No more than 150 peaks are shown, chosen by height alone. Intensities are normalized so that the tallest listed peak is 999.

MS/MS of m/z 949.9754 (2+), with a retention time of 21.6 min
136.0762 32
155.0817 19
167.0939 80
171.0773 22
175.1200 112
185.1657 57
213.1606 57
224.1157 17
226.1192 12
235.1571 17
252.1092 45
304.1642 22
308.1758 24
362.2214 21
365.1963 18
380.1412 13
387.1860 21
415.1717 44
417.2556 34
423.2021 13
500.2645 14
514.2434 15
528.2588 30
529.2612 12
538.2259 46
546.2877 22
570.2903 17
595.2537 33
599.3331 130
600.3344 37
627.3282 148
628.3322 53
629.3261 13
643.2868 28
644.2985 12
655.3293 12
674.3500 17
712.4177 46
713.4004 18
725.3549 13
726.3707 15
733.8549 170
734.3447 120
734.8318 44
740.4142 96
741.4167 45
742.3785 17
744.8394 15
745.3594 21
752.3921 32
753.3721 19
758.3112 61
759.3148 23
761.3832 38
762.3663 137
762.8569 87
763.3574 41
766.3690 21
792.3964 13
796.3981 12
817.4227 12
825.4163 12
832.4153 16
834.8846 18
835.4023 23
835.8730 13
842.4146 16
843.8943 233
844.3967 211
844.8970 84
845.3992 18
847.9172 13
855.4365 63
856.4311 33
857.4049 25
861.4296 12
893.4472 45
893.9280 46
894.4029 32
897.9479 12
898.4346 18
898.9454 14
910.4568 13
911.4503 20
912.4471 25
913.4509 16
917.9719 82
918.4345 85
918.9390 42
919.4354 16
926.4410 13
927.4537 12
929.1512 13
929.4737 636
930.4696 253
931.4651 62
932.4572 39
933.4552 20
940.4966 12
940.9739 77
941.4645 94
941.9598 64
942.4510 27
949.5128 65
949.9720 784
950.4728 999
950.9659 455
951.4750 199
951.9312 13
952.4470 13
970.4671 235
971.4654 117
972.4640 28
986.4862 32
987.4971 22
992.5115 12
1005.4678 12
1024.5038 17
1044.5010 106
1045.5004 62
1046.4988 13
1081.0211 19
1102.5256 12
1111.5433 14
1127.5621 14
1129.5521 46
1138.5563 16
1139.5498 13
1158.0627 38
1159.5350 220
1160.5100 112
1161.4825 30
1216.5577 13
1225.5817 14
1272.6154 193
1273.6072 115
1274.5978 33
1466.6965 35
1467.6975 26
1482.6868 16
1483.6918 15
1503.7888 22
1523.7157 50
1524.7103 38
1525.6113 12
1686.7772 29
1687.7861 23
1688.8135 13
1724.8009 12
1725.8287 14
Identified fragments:
m/z 175.1200: y1 +R
m/z 304.1642: y2 +E
m/z 546.2877: y4 +EI
m/z 674.3500: y5 +Q
m/z 761.3832: y6 +S
m/z 832.4153: y7 +A
m/z 929.4737: y8 +P
m/z 1044.5010: y9 +D
m/z 1159.5350: y10 +D
m/z 1272.6154: y11 +L
m/z 1466.6965: y12 +H(+57.02)
m/z 733.8549: y12^2
m/z 1523.7157: y13 +G
m/z 762.3663: y13^2
m/z 1686.7772: y14 +Y
m/z 843.8943: y14^2
m/z 213.1606: b2 +IV
m/z 627.3282: b5 +YGH(+57.02)
m/z 740.4142: b6 +L
m/z 855.4365: b7 +D
m/z 970.4671: b8 +D
m/z 1138.5563: b10 +PA
m/z 1225.5817: b11 +S
m/z 1482.6868: b13 +QE
m/z 912.4471: y8-NH3
m/z 514.2434: y9-NH3^2
m/z 834.8846: y14-H2O^2
m/z 952.4470: b8-H2O
m/z 185.1657: a2
m/z 599.3331: a5
m/z 712.4177: a6
m/z 940.9739: p-H2O^2
m/z 949.9720: p^2
m/z 224.1157: internal GH(+57.02)-CO
m/z 252.1092: internal GH(+57.02)
m/z 308.1758: internal H(+57.02)L
m/z 365.1963: internal GH(+57.02)L
m/z 415.1717: internal YGH(+57.02)
m/z 423.2021: internal H(+57.02)LD
m/z 528.2588: internal YGH(+57.02)L
m/z 538.2259: internal H(+57.02)LDD
m/z 136.0762: imm. Y
m/z 529.2612: internal YGH(+57.02)L isotope
m/z 600.3344: a5 isotope
m/z 628.3322: b5 isotope
m/z 741.4167: b6 isotope
m/z 844.3967: y14^2 isotope
m/z 844.8970: y14^2 2nd isotope
m/z 845.3992: y14^2 3rd isotope
m/z 913.4509: y8-NH3 isotope
m/z 930.4696: y8 isotope
m/z 931.4651: y8 2nd isotope
m/z 950.4728: p^2 isotope
m/z 950.9659: p^2 2nd isotope
m/z 951.4750: p^2 3rd isotope
m/z 971.4654: b8 isotope
m/z 972.4640: b8 2nd isotope
m/z 1045.5004: y9 isotope
m/z 1046.4988: y9 2nd isotope
m/z 1139.5498: b10 isotope
m/z 1467.6975: y12 isotope
m/z 1483.6918: b13 isotope
m/z 1524.7103: y13 isotope
m/z 1687.7861: y14 isotope
Proposed peptide: IVYGH(+57.02)LDDPASQEIER, 90%
Theoretical neutral mass: 1897.9170 Da
Intensity explained: 73%
Bond coverage: 14 of 15
Stretches of unproven order: I1-V2

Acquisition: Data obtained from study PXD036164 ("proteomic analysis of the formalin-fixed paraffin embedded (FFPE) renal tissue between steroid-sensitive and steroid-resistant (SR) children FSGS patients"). The sample derives from Homo sapiens. Recorded for this sample: material: kidney biopsy, formalin-fixed paraffin-embedded; clinical group: focal segmental glomerulosclerosis (children). Proteins were cut into peptides with trypsin. Instrument used: Q Exactive HF. Fragmentation used: HCD.